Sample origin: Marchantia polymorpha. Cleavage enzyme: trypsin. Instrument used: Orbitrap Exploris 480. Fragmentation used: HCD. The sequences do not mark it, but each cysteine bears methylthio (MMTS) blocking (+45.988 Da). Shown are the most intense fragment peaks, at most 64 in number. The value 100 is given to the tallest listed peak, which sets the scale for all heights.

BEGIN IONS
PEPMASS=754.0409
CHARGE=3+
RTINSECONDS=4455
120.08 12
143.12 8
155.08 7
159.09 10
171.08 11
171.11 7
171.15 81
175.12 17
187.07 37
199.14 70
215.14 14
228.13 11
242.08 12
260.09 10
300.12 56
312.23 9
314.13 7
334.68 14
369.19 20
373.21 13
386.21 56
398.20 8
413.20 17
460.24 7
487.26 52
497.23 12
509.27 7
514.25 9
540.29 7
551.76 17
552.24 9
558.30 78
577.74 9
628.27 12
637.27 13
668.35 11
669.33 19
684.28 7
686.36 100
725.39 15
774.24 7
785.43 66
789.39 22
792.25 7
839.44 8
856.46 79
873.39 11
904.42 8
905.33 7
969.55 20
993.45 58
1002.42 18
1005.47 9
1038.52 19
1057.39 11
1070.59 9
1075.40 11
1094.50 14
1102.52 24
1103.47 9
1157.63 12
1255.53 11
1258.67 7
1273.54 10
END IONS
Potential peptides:
#1 VVIDDDTDETSTLAVQATPNR, 0.90
Modified residues: none
Calculated mass: 2259.0866 Da
Protein match: Uncharacterized protein (AXG93_1823s1020, A0A176VWK6)
Taxon: Marchantia polymorpha
Residues the ladder does not order: D4-D8, P19-N20
Fragment matches: 143.12 [AV-CO internal]; 171.11 [AV internal]; 171.15 [a2+]; 175.12 [y1+]; 199.14 [b2+]; 215.14 [TL internal]; 228.13 [VQ internal]; 312.23 [b3+]; 334.68 [y6-H2O++]; 369.19 [y3-NH3+]; 373.21 [STLA internal]; 386.21 [y3+]; 398.20 [QATP internal]; 487.26 [y4+]; 540.29 [y5-H2O+]; 558.30 [y5+]; 668.35 [y6-H2O+]; 669.33 [y6-NH3+]; 686.36 [y6+]; 785.43 [y7+]; 839.44 [y8-NH3+]; 856.46 [y8+]; 873.39 [b8+]; 969.55 [y9+]; 1002.42 [b9+]; 1070.59 [y10+]; 1103.47 [b10+]; 1157.63 [y11+]; 1258.67 [y12+]; 1273.54 [b12-H2O+]